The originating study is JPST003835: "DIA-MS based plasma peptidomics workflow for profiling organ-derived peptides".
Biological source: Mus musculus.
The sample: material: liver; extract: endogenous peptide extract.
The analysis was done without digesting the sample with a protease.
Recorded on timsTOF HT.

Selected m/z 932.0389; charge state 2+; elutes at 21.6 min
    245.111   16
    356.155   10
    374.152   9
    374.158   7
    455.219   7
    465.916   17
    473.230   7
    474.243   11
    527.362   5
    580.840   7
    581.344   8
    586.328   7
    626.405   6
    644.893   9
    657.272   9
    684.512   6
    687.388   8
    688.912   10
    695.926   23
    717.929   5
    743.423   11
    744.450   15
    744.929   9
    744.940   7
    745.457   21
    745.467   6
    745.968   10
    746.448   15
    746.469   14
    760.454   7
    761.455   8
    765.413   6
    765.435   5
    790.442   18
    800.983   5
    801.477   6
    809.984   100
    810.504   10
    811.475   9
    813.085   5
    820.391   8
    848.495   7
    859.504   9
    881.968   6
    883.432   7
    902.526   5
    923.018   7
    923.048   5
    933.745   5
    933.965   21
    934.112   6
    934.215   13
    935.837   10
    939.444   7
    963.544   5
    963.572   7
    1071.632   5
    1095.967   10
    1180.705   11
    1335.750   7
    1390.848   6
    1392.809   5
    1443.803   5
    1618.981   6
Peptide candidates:
1. ALVHKDTVVKSVIVEPE (fairly high, 90%)
Precursor error: +6.4 ppm
Matched intensity: 39%
Organism: Mus musculus
Order taken from the database: A1-V3, H4-T7, K10-I13, P16-E17
Ions assigned: 245.11 [y2+]; 374.16 [y3+]; 455.22 [y4-H2O+]; 473.23 [y4+]; 580.84 [b11-H2O++]; 581.34 [b11-NH3++]; 695.93 [b13++]; 745.46 [b14++]; 765.44 [b7+]; 790.44 [y14++]; 800.98 [b15-H2O++]; 801.48 [b15-NH3++]; 809.98 [b15++]; 923.02 [precursor-H2O++]; 963.57 [b9+]; 1390.85 [b13+]; 1618.98 [b15+]